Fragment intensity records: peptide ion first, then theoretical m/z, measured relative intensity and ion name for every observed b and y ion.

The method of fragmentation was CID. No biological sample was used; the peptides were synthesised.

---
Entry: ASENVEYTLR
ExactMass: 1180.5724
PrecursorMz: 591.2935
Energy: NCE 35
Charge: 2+
peakList:
  - {moz: 175.119, intensity: 3, ion: "y1"}
  - {moz: 288.119, intensity: 13, ion: "b3"}
  - {moz: 389.251, intensity: 25, ion: "y3"}
  - {moz: 390.716, intensity: 3, ion: "y6^2"}
  - {moz: 402.162, intensity: 7, ion: "b4"}
  - {moz: 501.230, intensity: 35, ion: "b5"}
  - {moz: 512.259, intensity: 26, ion: "y8^2"}
  - {moz: 552.314, intensity: 41, ion: "y4"}
  - {moz: 555.775, intensity: 1, ion: "y9^2"}
  - {moz: 630.273, intensity: 9, ion: "b6"}
  - {moz: 681.357, intensity: 100, ion: "y5"}
  - {moz: 780.425, intensity: 18, ion: "y6"}
  - {moz: 793.336, intensity: 6, ion: "b7"}
  - {moz: 894.384, intensity: 26, ion: "b8"}
  - {moz: 1007.468, intensity: 6, ion: "b9"}
  - {moz: 1023.511, intensity: 9, ion: "y8"}

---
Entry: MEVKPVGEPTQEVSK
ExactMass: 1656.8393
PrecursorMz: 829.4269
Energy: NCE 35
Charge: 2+
peakList:
  - {moz: 261.090, intensity: 7, ion: "b2"}
  - {moz: 333.213, intensity: 1, ion: "y3"}
  - {moz: 360.159, intensity: 8, ion: "b3"}
  - {moz: 488.254, intensity: 3, ion: "b4"}
  - {moz: 585.804, intensity: 8, ion: "y11^2"}
  - {moz: 598.803, intensity: 1, ion: "b11^2"}
  - {moz: 649.851, intensity: 11, ion: "y12^2"}
  - {moz: 663.324, intensity: 1, ion: "b12^2"}
  - {moz: 684.375, intensity: 6, ion: "b6"}
  - {moz: 691.362, intensity: 1, ion: "y6"}
  - {moz: 699.385, intensity: 29, ion: "y13^2"}
  - {moz: 741.396, intensity: 1, ion: "b7"}
  - {moz: 756.374, intensity: 2, ion: "b14^2"}
  - {moz: 763.907, intensity: 1, ion: "y14^2"}
  - {moz: 788.415, intensity: 15, ion: "y7"}
  - {moz: 870.439, intensity: 7, ion: "b8"}
  - {moz: 917.457, intensity: 2, ion: "y8"}
  - {moz: 974.479, intensity: 15, ion: "y9"}
  - {moz: 1073.547, intensity: 3, ion: "y10"}
  - {moz: 1170.600, intensity: 100, ion: "y11"}
  - {moz: 1196.598, intensity: 2, ion: "b11"}
  - {moz: 1298.695, intensity: 3, ion: "y12"}
  - {moz: 1325.641, intensity: 3, ion: "b12"}
  - {moz: 1397.763, intensity: 1, ion: "y13"}
  - {moz: 1424.709, intensity: 5, ion: "b13"}
  - {moz: 1511.741, intensity: 1, ion: "b14"}

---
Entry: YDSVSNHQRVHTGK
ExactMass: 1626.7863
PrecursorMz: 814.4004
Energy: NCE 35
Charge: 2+
peakList:
  - {moz: 305.182, intensity: 15, ion: "y3"}
  - {moz: 366.130, intensity: 3, ion: "b3"}
  - {moz: 442.241, intensity: 11, ion: "y4"}
  - {moz: 465.198, intensity: 2, ion: "b4"}
  - {moz: 481.768, intensity: 5, ion: "y8^2"}
  - {moz: 541.309, intensity: 8, ion: "y5"}
  - {moz: 544.249, intensity: 6, ion: "b9^2"}
  - {moz: 582.305, intensity: 8, ion: "y10^2"}
  - {moz: 593.784, intensity: 18, ion: "b10^2"}
  - {moz: 662.313, intensity: 24, ion: "b11^2"}
  - {moz: 666.273, intensity: 23, ion: "b6"}
  - {moz: 675.355, intensity: 100, ion: "y12^2"}
  - {moz: 697.410, intensity: 13, ion: "y6"}
  - {moz: 732.869, intensity: 9, ion: "y13^2"}
  - {moz: 741.348, intensity: 19, ion: "b13^2"}
  - {moz: 803.332, intensity: 18, ion: "b7"}
  - {moz: 825.469, intensity: 7, ion: "y7"}
  - {moz: 931.390, intensity: 7, ion: "b8"}
  - {moz: 962.528, intensity: 22, ion: "y8"}
  - {moz: 1076.571, intensity: 2, ion: "y9"}
  - {moz: 1087.492, intensity: 11, ion: "b9"}
  - {moz: 1163.603, intensity: 6, ion: "y10"}
  - {moz: 1186.560, intensity: 15, ion: "b10"}
  - {moz: 1323.619, intensity: 20, ion: "b11"}

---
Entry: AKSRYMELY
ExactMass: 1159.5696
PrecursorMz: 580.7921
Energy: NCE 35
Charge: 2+
peakList:
  - {moz: 182.081, intensity: 7, ion: "y1"}
  - {moz: 200.139, intensity: 3, ion: "b2"}
  - {moz: 295.165, intensity: 12, ion: "y2"}
  - {moz: 369.192, intensity: 3, ion: "b6^2"}
  - {moz: 424.208, intensity: 4, ion: "y3"}
  - {moz: 433.713, intensity: 7, ion: "b7^2"}
  - {moz: 443.272, intensity: 11, ion: "b4"}
  - {moz: 481.226, intensity: 22, ion: "y7^2"}
  - {moz: 490.255, intensity: 100, ion: "b8^2"}
  - {moz: 545.273, intensity: 7, ion: "y8^2"}
  - {moz: 555.248, intensity: 1, ion: "y4"}
  - {moz: 606.336, intensity: 2, ion: "b5"}
  - {moz: 737.376, intensity: 12, ion: "b6"}
  - {moz: 866.419, intensity: 26, ion: "b7"}
  - {moz: 874.413, intensity: 2, ion: "y6"}
  - {moz: 961.445, intensity: 19, ion: "y7"}
  - {moz: 979.503, intensity: 16, ion: "b8"}

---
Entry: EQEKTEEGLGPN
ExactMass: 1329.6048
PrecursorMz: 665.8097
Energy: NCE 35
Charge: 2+
peakList:
  - {moz: 230.114, intensity: 28, ion: "y2"}
  - {moz: 258.108, intensity: 6, ion: "b2"}
  - {moz: 287.135, intensity: 100, ion: "y3"}
  - {moz: 387.151, intensity: 3, ion: "b3"}
  - {moz: 400.219, intensity: 10, ion: "y4"}
  - {moz: 437.693, intensity: 1, ion: "b7^2"}
  - {moz: 457.241, intensity: 46, ion: "y5"}
  - {moz: 466.204, intensity: 3, ion: "b8^2"}
  - {moz: 515.246, intensity: 4, ion: "b4"}
  - {moz: 522.746, intensity: 4, ion: "b9^2"}
  - {moz: 537.259, intensity: 9, ion: "y10^2"}
  - {moz: 551.257, intensity: 7, ion: "b10^2"}
  - {moz: 586.283, intensity: 29, ion: "y6"}
  - {moz: 599.783, intensity: 10, ion: "b11^2"}
  - {moz: 601.288, intensity: 9, ion: "y11^2"}
  - {moz: 616.294, intensity: 9, ion: "b5"}
  - {moz: 715.326, intensity: 12, ion: "y7"}
  - {moz: 745.336, intensity: 13, ion: "b6"}
  - {moz: 816.373, intensity: 22, ion: "y8"}
  - {moz: 874.379, intensity: 29, ion: "b7"}
  - {moz: 931.400, intensity: 7, ion: "b8"}
  - {moz: 944.468, intensity: 13, ion: "y9"}
  - {moz: 1044.484, intensity: 75, ion: "b9"}
  - {moz: 1073.511, intensity: 15, ion: "y10"}
  - {moz: 1101.506, intensity: 26, ion: "b10"}

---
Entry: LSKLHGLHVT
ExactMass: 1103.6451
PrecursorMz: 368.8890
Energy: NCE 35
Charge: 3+
peakList:
  - {moz: 120.066, intensity: 7, ion: "y1"}
  - {moz: 201.123, intensity: 5, ion: "b2"}
  - {moz: 219.134, intensity: 5, ion: "y2"}
  - {moz: 290.184, intensity: 5, ion: "b5^2"}
  - {moz: 329.218, intensity: 7, ion: "b3"}
  - {moz: 332.182, intensity: 3, ion: "y6^2"}
  - {moz: 356.193, intensity: 1, ion: "y3"}
  - {moz: 388.724, intensity: 3, ion: "y7^2"}
  - {moz: 443.767, intensity: 90, ion: "b8^2"}
  - {moz: 452.772, intensity: 20, ion: "y8^2"}
  - {moz: 493.301, intensity: 50, ion: "b9^2"}
  - {moz: 496.288, intensity: 100, ion: "y9^2"}
  - {moz: 526.298, intensity: 7, ion: "y5"}
  - {moz: 663.357, intensity: 1, ion: "y6"}

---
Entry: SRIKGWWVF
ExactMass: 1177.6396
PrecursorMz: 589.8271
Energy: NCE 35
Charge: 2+
peakList:
  - {moz: 244.140, intensity: 6, ion: "b2"}
  - {moz: 265.155, intensity: 5, ion: "y2"}
  - {moz: 357.224, intensity: 5, ion: "b3"}
  - {moz: 364.714, intensity: 3, ion: "b6^2"}
  - {moz: 411.719, intensity: 3, ion: "y6^2"}
  - {moz: 451.234, intensity: 4, ion: "y3"}
  - {moz: 457.753, intensity: 17, ion: "b7^2"}
  - {moz: 485.319, intensity: 19, ion: "b4"}
  - {moz: 507.288, intensity: 100, ion: "b8^2"}
  - {moz: 542.341, intensity: 5, ion: "b5"}
  - {moz: 546.311, intensity: 5, ion: "y8^2"}
  - {moz: 728.420, intensity: 15, ion: "b6"}
  - {moz: 914.500, intensity: 12, ion: "b7"}
  - {moz: 935.514, intensity: 1, ion: "y7"}
  - {moz: 1013.568, intensity: 5, ion: "b8"}

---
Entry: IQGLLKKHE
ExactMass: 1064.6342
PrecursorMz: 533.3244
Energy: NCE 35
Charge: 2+
peakList:
  - {moz: 242.150, intensity: 23, ion: "b2"}
  - {moz: 285.119, intensity: 48, ion: "y2"}
  - {moz: 299.171, intensity: 16, ion: "b3"}
  - {moz: 384.242, intensity: 9, ion: "y6^2"}
  - {moz: 412.255, intensity: 11, ion: "b4"}
  - {moz: 413.214, intensity: 39, ion: "y3"}
  - {moz: 459.798, intensity: 61, ion: "b8^2"}
  - {moz: 476.782, intensity: 41, ion: "y8^2"}
  - {moz: 525.340, intensity: 7, ion: "b5"}
  - {moz: 541.309, intensity: 11, ion: "y4"}
  - {moz: 653.434, intensity: 9, ion: "b6"}
  - {moz: 654.393, intensity: 27, ion: "y5"}
  - {moz: 767.477, intensity: 7, ion: "y6"}
  - {moz: 781.529, intensity: 66, ion: "b7"}
  - {moz: 824.499, intensity: 100, ion: "y7"}
  - {moz: 918.588, intensity: 7, ion: "b8"}

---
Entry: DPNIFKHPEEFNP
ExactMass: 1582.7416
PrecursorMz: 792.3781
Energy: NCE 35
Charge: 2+
peakList:
  - {moz: 327.130, intensity: 2, ion: "b3"}
  - {moz: 440.214, intensity: 4, ion: "b4"}
  - {moz: 587.282, intensity: 3, ion: "b5"}
  - {moz: 604.291, intensity: 2, ion: "b10^2"}
  - {moz: 629.317, intensity: 3, ion: "y10^2"}
  - {moz: 677.825, intensity: 30, ion: "b11^2"}
  - {moz: 686.338, intensity: 4, ion: "y11^2"}
  - {moz: 715.377, intensity: 1, ion: "b6"}
  - {moz: 732.320, intensity: 6, ion: "y6"}
  - {moz: 734.865, intensity: 100, ion: "y12^2"}
  - {moz: 852.436, intensity: 1, ion: "b7"}
  - {moz: 869.379, intensity: 4, ion: "y7"}
  - {moz: 997.474, intensity: 3, ion: "y8"}
  - {moz: 1078.532, intensity: 1, ion: "b9"}
  - {moz: 1144.542, intensity: 7, ion: "y9"}
  - {moz: 1207.574, intensity: 1, ion: "b10"}
  - {moz: 1257.626, intensity: 2, ion: "y10"}
  - {moz: 1354.643, intensity: 3, ion: "b11"}

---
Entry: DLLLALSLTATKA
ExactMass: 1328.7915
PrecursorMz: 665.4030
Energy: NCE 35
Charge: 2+
peakList:
  - {moz: 218.150, intensity: 3, ion: "y2"}
  - {moz: 229.118, intensity: 2, ion: "b2"}
  - {moz: 319.198, intensity: 2, ion: "y3"}
  - {moz: 342.202, intensity: 5, ion: "b3"}
  - {moz: 390.235, intensity: 3, ion: "y4"}
  - {moz: 455.286, intensity: 9, ion: "b4"}
  - {moz: 491.282, intensity: 7, ion: "y5"}
  - {moz: 526.324, intensity: 14, ion: "b5"}
  - {moz: 551.348, intensity: 1, ion: "y11^2"}
  - {moz: 604.366, intensity: 7, ion: "y6"}
  - {moz: 607.890, intensity: 12, ion: "y12^2"}
  - {moz: 620.879, intensity: 100, ion: "b12^2"}
  - {moz: 639.408, intensity: 37, ion: "b6"}
  - {moz: 691.398, intensity: 4, ion: "y7"}
  - {moz: 726.440, intensity: 7, ion: "b7"}
  - {moz: 804.483, intensity: 4, ion: "y8"}
  - {moz: 839.524, intensity: 6, ion: "b8"}
  - {moz: 875.520, intensity: 5, ion: "y9"}
  - {moz: 940.571, intensity: 8, ion: "b9"}
  - {moz: 988.604, intensity: 2, ion: "y10"}
  - {moz: 1011.608, intensity: 3, ion: "b10"}
  - {moz: 1112.656, intensity: 18, ion: "b11"}

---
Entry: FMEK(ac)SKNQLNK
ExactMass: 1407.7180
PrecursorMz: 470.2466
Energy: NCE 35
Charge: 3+
peakList:
  - {moz: 251.653, intensity: 2, ion: "y4^2"}
  - {moz: 261.156, intensity: 1, ion: "y2"}
  - {moz: 279.116, intensity: 6, ion: "b2"}
  - {moz: 374.240, intensity: 1, ion: "y3"}
  - {moz: 397.199, intensity: 2, ion: "b6^2"}
  - {moz: 408.159, intensity: 1, ion: "b3"}
  - {moz: 416.238, intensity: 3, ion: "y7^2"}
  - {moz: 454.221, intensity: 3, ion: "b7^2"}
  - {moz: 501.291, intensity: 8, ion: "y8^2"}
  - {moz: 502.298, intensity: 1, ion: "y4"}
  - {moz: 518.250, intensity: 2, ion: "b8^2"}
  - {moz: 565.812, intensity: 100, ion: "y9^2"}
  - {moz: 578.264, intensity: 1, ion: "b4"}
  - {moz: 616.341, intensity: 4, ion: "y5"}
  - {moz: 631.332, intensity: 22, ion: "y10^2"}
  - {moz: 631.814, intensity: 19, ion: "b10^2"}
  - {moz: 665.296, intensity: 1, ion: "b5"}

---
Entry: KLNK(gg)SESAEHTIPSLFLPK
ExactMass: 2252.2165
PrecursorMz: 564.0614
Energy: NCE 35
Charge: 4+
peakList:
  - {moz: 229.138, intensity: 1, ion: "b5^3"}
  - {moz: 242.186, intensity: 3, ion: "b2"}
  - {moz: 244.166, intensity: 6, ion: "y2"}
  - {moz: 252.663, intensity: 3, ion: "y4^2"}
  - {moz: 299.687, intensity: 2, ion: "b4^2"}
  - {moz: 309.205, intensity: 2, ion: "y5^2"}
  - {moz: 324.842, intensity: 2, ion: "b8^3"}
  - {moz: 343.203, intensity: 2, ion: "b5^2"}
  - {moz: 352.721, intensity: 1, ion: "y6^2"}
  - {moz: 356.229, intensity: 5, ion: "b3"}
  - {moz: 357.250, intensity: 5, ion: "y3"}
  - {moz: 367.856, intensity: 1, ion: "b9^3"}
  - {moz: 384.897, intensity: 2, ion: "y10^3"}
  - {moz: 401.247, intensity: 95, ion: "y7^2"}
  - {moz: 407.725, intensity: 17, ion: "b6^2"}
  - {moz: 413.542, intensity: 3, ion: "b10^3"}
  - {moz: 447.225, intensity: 12, ion: "b11^3"}
  - {moz: 451.241, intensity: 8, ion: "b7^2"}
  - {moz: 457.789, intensity: 7, ion: "y8^2"}
  - {moz: 484.920, intensity: 19, ion: "b12^3"}
  - {moz: 486.759, intensity: 4, ion: "b8^2"}
  - {moz: 504.318, intensity: 16, ion: "y4"}
  - {moz: 508.313, intensity: 3, ion: "y9^2"}
  - {moz: 517.271, intensity: 5, ion: "b13^3"}
  - {moz: 523.615, intensity: 3, ion: "y14^3"}
  - {moz: 546.281, intensity: 15, ion: "b14^3"}
  - {moz: 551.280, intensity: 10, ion: "b9^2"}
  - {moz: 552.626, intensity: 3, ion: "y15^3"}
  - {moz: 576.842, intensity: 1, ion: "y10^2"}
  - {moz: 583.976, intensity: 3, ion: "b15^3"}
  - {moz: 598.367, intensity: 5, ion: "b4"}
  - {moz: 617.402, intensity: 8, ion: "y5"}
  - {moz: 619.810, intensity: 3, ion: "b10^2"}
  - {moz: 633.339, intensity: 6, ion: "y16^3"}
  - {moz: 641.364, intensity: 3, ion: "y11^2"}
  - {moz: 670.334, intensity: 23, ion: "b11^2"}
  - {moz: 671.353, intensity: 30, ion: "y17^3"}
  - {moz: 676.882, intensity: 6, ion: "y12^2"}
  - {moz: 685.399, intensity: 8, ion: "b5"}
  - {moz: 703.044, intensity: 8, ion: "b18^3"}
  - {moz: 704.434, intensity: 11, ion: "y6"}
  - {moz: 709.048, intensity: 7, ion: "y18^3"}
  - {moz: 720.398, intensity: 25, ion: "y13^2"}
  - {moz: 726.876, intensity: 100, ion: "b12^2"}
  - {moz: 775.402, intensity: 4, ion: "b13^2"}
  - {moz: 784.920, intensity: 7, ion: "y14^2"}
  - {moz: 801.487, intensity: 50, ion: "y7"}
  - {moz: 814.442, intensity: 2, ion: "b6"}
  - {moz: 818.918, intensity: 16, ion: "b14^2"}
  - {moz: 828.436, intensity: 8, ion: "y15^2"}
  - {moz: 875.460, intensity: 6, ion: "b15^2"}
  - {moz: 901.474, intensity: 1, ion: "b7"}
  - {moz: 914.571, intensity: 3, ion: "y8"}
  - {moz: 948.994, intensity: 1, ion: "b16^2"}

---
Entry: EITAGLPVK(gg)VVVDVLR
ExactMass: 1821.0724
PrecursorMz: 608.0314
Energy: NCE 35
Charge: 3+
peakList:
  - {moz: 175.119, intensity: 4, ion: "y1"}
  - {moz: 243.134, intensity: 12, ion: "b2"}
  - {moz: 288.203, intensity: 4, ion: "y2"}
  - {moz: 301.187, intensity: 3, ion: "y5^2"}
  - {moz: 344.182, intensity: 2, ion: "b3"}
  - {moz: 350.721, intensity: 9, ion: "y6^2"}
  - {moz: 387.271, intensity: 20, ion: "y3"}
  - {moz: 400.255, intensity: 3, ion: "y7^2"}
  - {moz: 415.219, intensity: 2, ion: "b4"}
  - {moz: 472.240, intensity: 5, ion: "b5"}
  - {moz: 502.298, intensity: 52, ion: "y4"}
  - {moz: 512.295, intensity: 7, ion: "b9^2"}
  - {moz: 521.324, intensity: 16, ion: "y8^2"}
  - {moz: 561.830, intensity: 12, ion: "b10^2"}
  - {moz: 570.859, intensity: 6, ion: "y9^2"}
  - {moz: 585.324, intensity: 21, ion: "b6"}
  - {moz: 601.367, intensity: 100, ion: "y5"}
  - {moz: 619.385, intensity: 61, ion: "y10^2"}
  - {moz: 660.898, intensity: 5, ion: "b12^2"}
  - {moz: 675.927, intensity: 8, ion: "y11^2"}
  - {moz: 682.377, intensity: 1, ion: "b7"}
  - {moz: 700.435, intensity: 37, ion: "y6"}
  - {moz: 704.438, intensity: 70, ion: "y12^2"}
  - {moz: 718.411, intensity: 4, ion: "b13^2"}
  - {moz: 739.956, intensity: 27, ion: "y13^2"}
  - {moz: 767.946, intensity: 4, ion: "b14^2"}
  - {moz: 781.445, intensity: 9, ion: "b8"}
  - {moz: 790.480, intensity: 69, ion: "y14^2"}
  - {moz: 799.504, intensity: 19, ion: "y7"}
  - {moz: 824.488, intensity: 7, ion: "b15^2"}
  - {moz: 847.022, intensity: 4, ion: "y15^2"}
  - {moz: 1122.652, intensity: 2, ion: "b10"}

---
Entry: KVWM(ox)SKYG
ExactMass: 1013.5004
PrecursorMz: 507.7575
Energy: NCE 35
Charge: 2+
peakList:
  - {moz: 228.171, intensity: 11, ion: "b2"}
  - {moz: 239.103, intensity: 57, ion: "y2"}
  - {moz: 367.198, intensity: 4, ion: "y3"}
  - {moz: 388.710, intensity: 4, ion: "b6^2"}
  - {moz: 394.176, intensity: 4, ion: "y6^2"}
  - {moz: 414.250, intensity: 9, ion: "b3"}
  - {moz: 443.710, intensity: 4, ion: "y7^2"}
  - {moz: 454.230, intensity: 19, ion: "y4"}
  - {moz: 470.241, intensity: 100, ion: "b7^2"}
  - {moz: 561.285, intensity: 6, ion: "b4"}
  - {moz: 601.265, intensity: 15, ion: "y5"}
  - {moz: 648.317, intensity: 13, ion: "b5"}
  - {moz: 776.412, intensity: 87, ion: "b6"}
  - {moz: 787.344, intensity: 66, ion: "y6"}
  - {moz: 886.413, intensity: 36, ion: "y7"}